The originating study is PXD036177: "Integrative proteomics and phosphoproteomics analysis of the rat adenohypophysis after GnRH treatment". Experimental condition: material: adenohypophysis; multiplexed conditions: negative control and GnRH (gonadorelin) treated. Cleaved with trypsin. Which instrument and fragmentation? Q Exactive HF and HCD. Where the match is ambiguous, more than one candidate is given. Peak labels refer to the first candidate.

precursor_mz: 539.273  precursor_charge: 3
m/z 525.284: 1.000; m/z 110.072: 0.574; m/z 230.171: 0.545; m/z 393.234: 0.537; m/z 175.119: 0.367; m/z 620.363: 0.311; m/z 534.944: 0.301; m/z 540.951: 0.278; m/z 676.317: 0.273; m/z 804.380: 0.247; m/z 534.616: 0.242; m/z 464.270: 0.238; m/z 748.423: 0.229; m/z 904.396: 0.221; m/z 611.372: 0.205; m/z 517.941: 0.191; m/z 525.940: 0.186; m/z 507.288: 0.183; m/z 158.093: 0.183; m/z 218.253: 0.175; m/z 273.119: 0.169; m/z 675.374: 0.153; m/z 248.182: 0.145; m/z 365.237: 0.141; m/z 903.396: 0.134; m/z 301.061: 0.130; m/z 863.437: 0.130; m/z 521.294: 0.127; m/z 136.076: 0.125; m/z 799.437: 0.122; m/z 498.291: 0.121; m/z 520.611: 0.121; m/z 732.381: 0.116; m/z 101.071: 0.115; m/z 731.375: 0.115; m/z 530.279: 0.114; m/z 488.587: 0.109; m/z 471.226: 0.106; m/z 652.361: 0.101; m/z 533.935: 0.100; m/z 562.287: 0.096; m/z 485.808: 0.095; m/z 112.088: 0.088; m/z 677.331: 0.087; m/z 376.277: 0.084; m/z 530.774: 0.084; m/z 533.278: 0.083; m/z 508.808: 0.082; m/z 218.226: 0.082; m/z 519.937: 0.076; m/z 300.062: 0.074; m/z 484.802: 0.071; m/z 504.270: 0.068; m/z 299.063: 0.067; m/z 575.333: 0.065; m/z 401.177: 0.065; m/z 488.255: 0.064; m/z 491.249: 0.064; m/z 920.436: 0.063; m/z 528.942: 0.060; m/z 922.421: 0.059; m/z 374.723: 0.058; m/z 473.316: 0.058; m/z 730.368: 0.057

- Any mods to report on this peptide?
  Yes, the peptide is modified: a TMT 6/10/11-plex tag on the N-terminus and oxidation on M1.

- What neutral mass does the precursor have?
  Take the m/z, subtract 1.00728, multiply what remains by 3, and you get 1614.797 Da.

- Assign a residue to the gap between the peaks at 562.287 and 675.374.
  The interval measures 113.087 and matches leucine or isoleucine (L/I), residue mass 113.084.

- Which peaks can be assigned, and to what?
  - 101.071: imm Q
- 110.072: imm H
- 112.088: imm R-NH3
- 158.093: y1-NH3+
- 175.119: y1+
- 230.171: tag ion
- 471.226: y8++
- 488.255: y4+
- 491.249: b2+
- 498.291: b3-CH4SO+
- 517.941: parent-CH4SO+++
- 533.278: parent-H2O+++
- 562.287: b3+
- 611.372: b4-CH4SO+
- 675.374: b4+
- 676.317: y6+
- 804.380: y7+

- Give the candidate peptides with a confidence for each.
  * [+229.1629]-M[+15.9949]NALHQGMQANR, probability 99%